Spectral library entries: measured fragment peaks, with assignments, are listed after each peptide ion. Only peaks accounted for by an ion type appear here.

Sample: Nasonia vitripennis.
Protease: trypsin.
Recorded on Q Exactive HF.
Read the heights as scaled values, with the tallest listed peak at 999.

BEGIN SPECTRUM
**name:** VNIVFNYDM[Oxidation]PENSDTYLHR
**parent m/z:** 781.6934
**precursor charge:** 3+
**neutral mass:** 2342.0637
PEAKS
175.119|204(y1) 186.124|79(a2) 197.092|121(b2-NH3) 200.139|118(internal NI-CO)
214.119|999(b2) 228.134|93(internal NI) 262.119|129(internal FN) 312.178|151(y2)
327.203|488(b3) 425.263|106(y3) 616.288|130(y10(2+)) 689.373|138(y5)
689.804|87(y11(2+)) 885.871|83(y14(2+)) 891.435|135(y7) 959.407|171(y15(2+))
1005.473|205(y8) 1231.571|719(y10) 1378.607|85(y11)
END SPECTRUM
Estimated confidence: near certain, 99%